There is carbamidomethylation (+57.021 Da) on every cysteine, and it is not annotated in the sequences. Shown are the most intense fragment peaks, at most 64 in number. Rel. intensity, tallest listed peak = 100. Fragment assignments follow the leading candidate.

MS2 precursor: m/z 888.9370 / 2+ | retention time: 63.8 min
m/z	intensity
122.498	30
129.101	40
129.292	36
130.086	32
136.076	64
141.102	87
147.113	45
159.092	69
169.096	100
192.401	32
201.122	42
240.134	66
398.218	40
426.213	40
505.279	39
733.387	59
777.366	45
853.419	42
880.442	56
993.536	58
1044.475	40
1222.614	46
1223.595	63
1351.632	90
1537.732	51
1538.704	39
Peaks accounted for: 129.10 (y1-H2O+), 130.09 (y1-NH3+), 141.10 (a2+), 147.11 (y1+), 159.09 (imm. W), 169.10 (b2+), 240.13 (b3+), 398.22 (a4+), 426.21 (b4+), 505.28 (y4+), 733.39 (y6+), 853.42 (y14++), 993.54 (y8+), 1044.48 (b9+), 1222.61 (y10+), 1351.63 (y11+), 1537.73 (y12+)
Best match: APAWENDLFLDCVVK
Conf.: confident
Chemical formula: C81H121N19O24S; Theoretical neutral mass: 1775.8553 Da; Backbone bonds with an ion: 9 of 14; From protein: Uncharacterized protein (CAUS1442_LOCUS6084, A0A7R9WU60); Location: 2-16; Protein's organism: Craspedostauros australis

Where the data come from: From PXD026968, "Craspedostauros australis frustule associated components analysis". Species: Craspedostauros australis. Proteomic characterization of frustule associated components (FACs) from the fouling diatom Craspedostauros australis, to identify the polypeptide (caFAP1) that forms the cell wall coating. Anion-exchange purified FACs were analysed as gel bands, and the whole urea/DTT cell wall extract was analysed in gel pieces. Recorded for this sample: material: frustule (cell wall) extract. Enzyme: trypsin. Spectrometer: Q Exactive HF.